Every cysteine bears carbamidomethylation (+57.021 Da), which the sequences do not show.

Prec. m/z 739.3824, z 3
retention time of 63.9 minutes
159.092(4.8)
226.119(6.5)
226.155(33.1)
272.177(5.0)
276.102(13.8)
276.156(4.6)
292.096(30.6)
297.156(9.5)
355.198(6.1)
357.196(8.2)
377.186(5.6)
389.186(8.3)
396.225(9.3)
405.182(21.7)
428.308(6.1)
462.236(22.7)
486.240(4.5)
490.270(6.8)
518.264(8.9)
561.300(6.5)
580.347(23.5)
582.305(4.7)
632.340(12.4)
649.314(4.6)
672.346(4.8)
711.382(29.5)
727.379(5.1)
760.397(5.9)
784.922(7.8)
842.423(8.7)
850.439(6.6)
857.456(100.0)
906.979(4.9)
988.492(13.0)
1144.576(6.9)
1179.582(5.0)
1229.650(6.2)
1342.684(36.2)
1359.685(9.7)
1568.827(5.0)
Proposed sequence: SGM[Oxidation]LIMPKPTGVMPQAVWEK (fairly confident)
Modified residues: oxidation on M3 | Precursor mass error: +2.3 ppm | Bonds covered: 12 of 19 | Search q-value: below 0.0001 | Protein: DUF1264-domain-containing protein (SMACR_07746, A0A8S8ZQW5) | Precursor neutral mass: 2215.125 Da | Residues whose order the peaks leave open: S1-M3, M6-K8, P9-T10, G11-V12, E19-K20
Fragment annotation: imm. W at 159.092; PQ internal at 226.119; PK internal at 226.155; y2 at 276.156; b3 at 292.096; PQA internal at 297.156; PTGV internal at 355.198; MPK internal at 357.196; a4 at 377.186; TGVM internal at 389.186; PQAV internal at 396.225; b4 at 405.182; y3 at 462.236; y8-NH3++ at 486.240; a5 at 490.270; b5 at 518.264; y4 at 561.300; PKPTGV internal at 580.347; PQAVW internal at 582.305; y5 at 632.340; y13-NH3++ at 727.379; y6 at 760.397; y7 at 857.456; y8 at 988.492; y10 at 1144.576; y12 at 1342.684; b13 at 1359.685

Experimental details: Biological source: Sordaria macrospora. Conditions of this sample: strain: R19027 (wild type); genotype: wild type; genome: PRJNA391581; material: mycelium; time: 7 days; medium: BMM liquid medium; method: trypsin digestion, pH 8. Proteins were proteolysed with trypsin.